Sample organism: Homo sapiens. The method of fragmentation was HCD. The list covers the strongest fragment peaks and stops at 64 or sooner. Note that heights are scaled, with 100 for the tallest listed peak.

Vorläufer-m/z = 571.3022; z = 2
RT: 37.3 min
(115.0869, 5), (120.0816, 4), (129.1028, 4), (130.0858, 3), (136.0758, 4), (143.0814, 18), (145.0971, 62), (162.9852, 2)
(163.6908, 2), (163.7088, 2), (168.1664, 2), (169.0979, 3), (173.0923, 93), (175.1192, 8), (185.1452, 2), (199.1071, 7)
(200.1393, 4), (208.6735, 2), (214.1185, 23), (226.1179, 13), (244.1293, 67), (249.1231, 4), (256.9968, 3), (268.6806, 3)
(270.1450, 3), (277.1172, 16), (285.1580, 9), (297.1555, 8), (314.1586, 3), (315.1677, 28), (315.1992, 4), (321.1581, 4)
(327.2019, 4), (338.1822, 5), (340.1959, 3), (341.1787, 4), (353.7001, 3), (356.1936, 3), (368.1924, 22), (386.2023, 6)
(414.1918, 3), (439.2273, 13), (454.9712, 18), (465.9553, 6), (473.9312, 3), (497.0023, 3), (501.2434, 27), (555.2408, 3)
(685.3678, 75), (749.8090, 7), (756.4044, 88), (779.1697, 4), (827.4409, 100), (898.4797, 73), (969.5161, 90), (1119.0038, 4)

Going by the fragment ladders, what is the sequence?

The neutral mass calculated from the precursor m/z 571.3022 and charge 2+ is 1140.590 Da.

Starting from water plus a proton (19.018), the y series reads from the C-terminus:
y1 175.1192: +156.1014 = R
y2 338.1822: +163.0630 = Y
y3 501.2434: +163.0612 = Y
y5 685.3678: +184.1244 = possibly A + L/I
y6 756.4044: +71.0366 = A
y7 827.4409: +71.0365 = A
y8 898.4797: +71.0388 = A
y9 969.5161: +71.0364 = A
MH+ minus the last y ion: 172.08 = possibly A + T

b-ion series, N-terminus onward, starting at 1.007 (a proton):
b2 173.0923: +172.0850 = possibly A + T
b3 244.1293: +71.0370 = A
b4 315.1677: +71.0384 = A
b5 386.2023: +71.0346 = A

Reading, N- to C-terminus: [172.0850 Da]AAAA[184.1244 Da]YYR (unresolved stretches are given as masses).

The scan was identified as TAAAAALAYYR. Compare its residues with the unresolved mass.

- TA: calculated 172.085, observed 172.0850
- LA: calculated 184.121, observed 184.1244
The peptide's calculated mass is 1140.593 Da.

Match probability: 0.99
Ions assigned:
175.1192  y(1) +R
338.1822  y(2) +Y
501.2434  y(3) +Y
685.3678  y(5) +LA
756.4044  y(6) +A
827.4409  y(7) +A
898.4797  y(8) +A
969.5161  y(9) +A
173.0923  b(2) +TA
244.1293  b(3) +A
315.1677  b(4) +A
386.2023  b(5) +A
321.1581  y(2)-NH3
226.1179  b(3)-H2O
297.1555  b(4)-H2O
368.1924  b(5)-H2O
439.2273  b(6)-H2O
145.0971  a(2)
115.0869  internal-AA-CO
143.0814  internal-AA
214.1185  internal-AAA
285.1580  internal-AAAA
327.2019  internal-AAAL
136.0758  imm. Y